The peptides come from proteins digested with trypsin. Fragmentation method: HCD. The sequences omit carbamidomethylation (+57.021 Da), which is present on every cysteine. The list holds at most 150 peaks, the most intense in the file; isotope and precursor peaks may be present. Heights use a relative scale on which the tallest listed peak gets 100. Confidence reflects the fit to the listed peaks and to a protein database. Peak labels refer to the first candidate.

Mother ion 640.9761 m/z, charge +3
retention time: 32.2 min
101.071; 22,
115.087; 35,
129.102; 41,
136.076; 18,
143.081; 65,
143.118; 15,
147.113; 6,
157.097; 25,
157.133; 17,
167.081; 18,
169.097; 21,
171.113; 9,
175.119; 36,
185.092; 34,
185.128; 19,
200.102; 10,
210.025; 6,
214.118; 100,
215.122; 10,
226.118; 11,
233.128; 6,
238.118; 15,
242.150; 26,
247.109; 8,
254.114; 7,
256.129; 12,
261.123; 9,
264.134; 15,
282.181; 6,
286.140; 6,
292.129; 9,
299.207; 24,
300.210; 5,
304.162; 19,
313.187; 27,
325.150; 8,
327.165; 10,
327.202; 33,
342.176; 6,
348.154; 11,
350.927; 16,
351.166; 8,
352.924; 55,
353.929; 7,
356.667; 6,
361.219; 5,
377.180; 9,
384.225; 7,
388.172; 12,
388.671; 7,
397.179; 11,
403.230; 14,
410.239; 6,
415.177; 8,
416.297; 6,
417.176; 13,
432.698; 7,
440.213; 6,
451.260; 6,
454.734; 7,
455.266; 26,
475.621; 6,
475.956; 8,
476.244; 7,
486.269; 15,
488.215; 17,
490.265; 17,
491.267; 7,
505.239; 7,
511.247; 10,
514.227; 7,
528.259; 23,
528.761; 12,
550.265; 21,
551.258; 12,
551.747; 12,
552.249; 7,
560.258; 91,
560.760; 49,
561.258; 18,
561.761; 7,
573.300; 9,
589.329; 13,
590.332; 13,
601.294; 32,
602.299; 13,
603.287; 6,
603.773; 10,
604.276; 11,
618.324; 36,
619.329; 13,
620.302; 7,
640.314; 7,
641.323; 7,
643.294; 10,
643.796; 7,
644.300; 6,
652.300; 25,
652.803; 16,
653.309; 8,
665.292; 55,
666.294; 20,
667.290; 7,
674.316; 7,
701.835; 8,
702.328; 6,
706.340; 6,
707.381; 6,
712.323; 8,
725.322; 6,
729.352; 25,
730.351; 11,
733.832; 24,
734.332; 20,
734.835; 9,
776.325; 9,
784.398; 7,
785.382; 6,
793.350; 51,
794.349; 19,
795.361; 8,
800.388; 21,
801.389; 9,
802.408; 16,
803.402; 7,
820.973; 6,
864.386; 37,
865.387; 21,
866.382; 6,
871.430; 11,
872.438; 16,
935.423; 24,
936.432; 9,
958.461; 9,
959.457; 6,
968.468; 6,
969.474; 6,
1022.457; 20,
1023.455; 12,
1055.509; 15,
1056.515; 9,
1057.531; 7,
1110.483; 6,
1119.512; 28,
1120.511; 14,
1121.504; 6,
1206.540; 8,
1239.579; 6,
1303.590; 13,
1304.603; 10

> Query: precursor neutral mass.
The calculation (m/z − 1.00728) × 3 returns 1919.906 Da.

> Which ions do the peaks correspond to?
101.071 [Imm-Q]; 115.087 [a_2]; 136.076 [Imm-Y]; 143.081 [b_2]; 157.097 [int. PS-CO]; 157.133 [int. AL-CO]; 167.081 [int. PS-H2O]; 175.119 [y_1]; 185.092 [int. PS]; 185.128 [int. AL]; 200.102 [int. AQ]; 214.118 [b_3]; 215.122 [b_3 13C]; 233.128 [int. YP-CO]; 238.118 [int. PSA-H2O]; 242.150 [int. LQ]; 247.109 [int. M[Oxidation]V]; 256.129 [int. PSA]; 261.123 [int. YP]; 264.134 [int. QY-CO]; 292.129 [int. QY]; 299.207 [a_4]; 300.210 [a_4 13C]; 304.162 [y_2]; 313.187 [int. ALQ]; 327.165 [int. PSAA]; 327.202 [b_4]; 348.154 [int. YPS]; 384.225 [int. AALQ]; 388.172 [y_6-H2O^2]; 388.671 [y_6-H2O^2 13C]; 397.179 [y_6^2]; 403.230 [y_3]; 432.698 [y_7^2]; 440.213 [int. PSPSA]; 486.269 [y_4-CH4SO]; 511.247 [int. PSPSAA]; 528.259 [y_10-CH4SO^2]; 528.761 [y_10-CH4SO^2 13C]; 550.265 [y_4]; 551.258 [y_10-H2O^2]; 551.747 [y_10-NH3^2]; 552.249 [y_10-NH3^2 13C]; 560.258 [y_10^2]; 560.760 [y_10^2 13C]; 561.258 [y_10^2 13C2]; 561.761 [y_10^2 13C3]; 590.332 [a_6]; 601.294 [b_6-NH3]; 602.299 [b_6-NH3 13C]; 603.773 [y_11^2]; 604.276 [y_11^2 13C]; 618.324 [b_6]; 619.329 [b_6 13C]; 620.302 [y_12-CH4SO^2]; 643.294 [y_12-H2O^2]; 643.796 [y_12-H2O^2 13C]; 644.300 [y_12-H2O^2 13C2]; 652.300 [y_12^2]; 652.803 [y_12^2 13C]; 653.309 [y_12^2 13C2]; 665.292 [y_5]; 666.294 [y_5 13C]; 701.835 [y_13-CH4SO^2]; 725.322 [y_13-NH3^2]; 729.352 [y_6-CH4SO]; 730.351 [y_6-CH4SO 13C]; 733.832 [y_13^2]; 734.332 [y_13^2 13C]; 734.835 [y_13^2 13C2]; 776.325 [y_6-NH3]; 784.398 [b_8-H2O]; 785.382 [b_8-NH3]; 793.350 [y_6]; 794.349 [y_6 13C]; 800.388 [y_7-CH4SO]; 801.389 [y_7-CH4SO 13C]; 802.408 [b_8]; 864.386 [y_7]; 865.387 [y_7 13C]; 871.430 [y_8-CH4SO]; 935.423 [y_8]; 936.432 [y_8 13C]; 958.461 [y_9-CH4SO]; 959.457 [y_9-CH4SO 13C]; 1022.457 [y_9]; 1023.455 [y_9 13C]; 1055.509 [y_10-CH4SO]; 1056.515 [y_10-CH4SO 13C]; 1057.531 [b_11]; 1119.512 [y_10]; 1120.511 [y_10 13C]; 1121.504 [y_10 13C2]; 1206.540 [y_11]; 1303.590 [y_12]; 1304.603 [y_12 13C]

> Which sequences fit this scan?
AAALQYPSPSAAQDM[Oxidation]VER (confident, 99%)

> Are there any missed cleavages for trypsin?
Count: 0.

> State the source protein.
Breast cancer anti-estrogen resistance protein 1 (BCAR1, P56945), residues 832 to 849.

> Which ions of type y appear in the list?
y1, y2, y3, y4, y5, y6, y7, y8, y9, y10, y11, y12 and y13.